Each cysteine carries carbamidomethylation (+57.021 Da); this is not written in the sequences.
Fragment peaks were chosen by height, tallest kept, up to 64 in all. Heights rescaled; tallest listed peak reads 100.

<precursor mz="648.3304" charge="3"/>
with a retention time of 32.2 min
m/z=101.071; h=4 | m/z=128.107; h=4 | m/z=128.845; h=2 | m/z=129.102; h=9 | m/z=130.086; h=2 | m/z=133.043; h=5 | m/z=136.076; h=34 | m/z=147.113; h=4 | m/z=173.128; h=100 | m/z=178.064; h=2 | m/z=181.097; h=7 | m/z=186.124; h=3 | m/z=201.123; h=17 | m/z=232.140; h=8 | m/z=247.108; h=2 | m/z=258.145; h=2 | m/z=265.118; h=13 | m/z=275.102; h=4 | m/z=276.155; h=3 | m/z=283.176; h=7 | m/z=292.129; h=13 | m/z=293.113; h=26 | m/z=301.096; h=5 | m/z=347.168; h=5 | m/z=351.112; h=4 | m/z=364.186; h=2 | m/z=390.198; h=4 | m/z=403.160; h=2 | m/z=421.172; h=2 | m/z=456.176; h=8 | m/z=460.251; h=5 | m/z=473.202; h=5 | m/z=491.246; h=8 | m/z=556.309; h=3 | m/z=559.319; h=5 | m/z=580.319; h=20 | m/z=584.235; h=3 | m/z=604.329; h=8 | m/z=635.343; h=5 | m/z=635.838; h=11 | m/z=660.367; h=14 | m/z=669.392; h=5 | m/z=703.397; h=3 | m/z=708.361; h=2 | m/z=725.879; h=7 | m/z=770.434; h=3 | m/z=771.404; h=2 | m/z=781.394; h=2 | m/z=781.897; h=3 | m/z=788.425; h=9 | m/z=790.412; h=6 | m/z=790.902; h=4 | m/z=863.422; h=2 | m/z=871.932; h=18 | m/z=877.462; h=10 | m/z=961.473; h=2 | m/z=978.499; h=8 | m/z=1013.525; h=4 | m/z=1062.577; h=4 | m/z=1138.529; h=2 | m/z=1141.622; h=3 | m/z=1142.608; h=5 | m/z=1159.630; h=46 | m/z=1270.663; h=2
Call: SIYEYQPGKSSVLTNEK (confidence 99%)
Chemical formula: C86H135N21O30
Intensity explained: 78%
Source protein: Sorbin and SH3 domain-containing protein 1 (SORBS1, Q9BX66)
Protein positions: 534-550
Organism: Homo sapiens
Precursor neutral mass: 1941.969 Da
Residues the ladder does not order: S1-I2, Y5-Q6, G8-K9
Peak annotations:
101.071 imm Q
129.102 y1-H2O
130.086 y1-NH3
136.076 imm Y
147.113 y1
173.128 a2
186.124 GK internal
201.123 b2
258.145 y2-H2O
265.118 YE-CO internal
275.102 YE-H2O internal
276.155 y2
283.176 PGK internal
292.129 YQ internal
293.113 YE internal
364.186 b3
390.198 y3
403.160 EYQ-H2O internal
421.172 EYQ internal
456.176 YEY internal
491.246 y4
556.309 PGKSSV internal
580.319 y11++
584.235 YEYQ internal
604.329 y5
635.343 y12-H2O++
635.838 y12-NH3++
703.397 y6
725.879 y13++
781.394 y14-H2O++
781.897 y14-H2O++ isotope
863.422 y15-NH3++
871.932 y15++
877.462 y8
1062.577 y10
1141.622 y11-H2O
1142.608 y11-NH3
1159.630 y11
1270.663 y12-NH3

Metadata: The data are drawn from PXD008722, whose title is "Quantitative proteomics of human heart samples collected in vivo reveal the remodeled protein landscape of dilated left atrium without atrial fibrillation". Source species: Homo sapiens. The sample: material: right atrium biopsy; clinical group: mitral valve regurgitation; fraction: 1. The digest was prepared with trypsin. Mass spectrometer Q Exactive, fragmentation HCD.